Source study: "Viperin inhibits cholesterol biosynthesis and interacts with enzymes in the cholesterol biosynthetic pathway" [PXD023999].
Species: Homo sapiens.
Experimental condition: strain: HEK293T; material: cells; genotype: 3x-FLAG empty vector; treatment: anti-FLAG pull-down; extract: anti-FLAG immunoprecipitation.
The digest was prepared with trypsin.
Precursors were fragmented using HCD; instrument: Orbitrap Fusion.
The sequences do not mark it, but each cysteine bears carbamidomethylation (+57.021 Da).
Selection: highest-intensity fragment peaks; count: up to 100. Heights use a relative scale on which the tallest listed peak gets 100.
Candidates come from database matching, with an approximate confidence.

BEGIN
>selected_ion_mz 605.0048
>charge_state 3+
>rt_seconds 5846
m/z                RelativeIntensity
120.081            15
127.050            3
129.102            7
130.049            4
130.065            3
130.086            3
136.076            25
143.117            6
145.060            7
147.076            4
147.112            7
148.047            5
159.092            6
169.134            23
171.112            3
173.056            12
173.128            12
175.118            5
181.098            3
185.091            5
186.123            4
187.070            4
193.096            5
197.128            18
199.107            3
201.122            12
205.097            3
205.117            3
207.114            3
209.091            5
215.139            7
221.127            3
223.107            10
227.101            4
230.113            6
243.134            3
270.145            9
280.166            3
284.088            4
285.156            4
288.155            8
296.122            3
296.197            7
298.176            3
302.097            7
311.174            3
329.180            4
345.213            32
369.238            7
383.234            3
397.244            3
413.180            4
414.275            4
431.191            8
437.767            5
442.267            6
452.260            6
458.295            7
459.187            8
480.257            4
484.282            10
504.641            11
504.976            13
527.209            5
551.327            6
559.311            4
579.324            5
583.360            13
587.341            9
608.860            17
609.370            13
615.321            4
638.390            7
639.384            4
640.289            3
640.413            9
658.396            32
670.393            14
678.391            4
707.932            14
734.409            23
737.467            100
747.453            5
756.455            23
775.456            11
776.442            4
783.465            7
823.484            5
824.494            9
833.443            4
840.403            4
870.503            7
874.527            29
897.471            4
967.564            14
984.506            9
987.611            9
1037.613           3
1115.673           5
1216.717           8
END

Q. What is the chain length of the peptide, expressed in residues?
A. Length: 17 residues.

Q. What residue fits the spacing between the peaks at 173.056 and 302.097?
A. A gap of 129.041 fits glutamate (E), residue mass 129.043.

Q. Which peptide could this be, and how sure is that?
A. DGEPVVTQLHPGPIVVR
Match confidence: 99%

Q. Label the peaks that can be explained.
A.
145.06 → a2
173.06 → b2
175.12 → y1
284.09 → b3-H2O
296.20 → internal-PVV
302.10 → b3
311.17 → internal-VTQ-H2O
329.18 → internal-VTQ
369.24 → y7++
397.24 → internal-PVVT
437.77 → y8++
442.27 → internal-VTQL
480.26 → internal-TQLH
504.64 → y14+++
504.98 → y14+++ isotope
608.86 → y11++
638.39 → internal-PVVTQL
640.41 → y6
658.40 → y12++
707.93 → y13++
737.47 → y7
747.45 → y14-H2O++
756.46 → y14++
874.53 → y8
987.61 → y9
1115.67 → y10
1216.72 → y11
Probably co-isolated: EPSYFEIPTK, charge 2, m/z 605.80; its peaks: y1 147.11, b2 227.10, y3 345.21, y4 458.30, y5 587.34, y6 734.41, y7 897.47, y8 984.51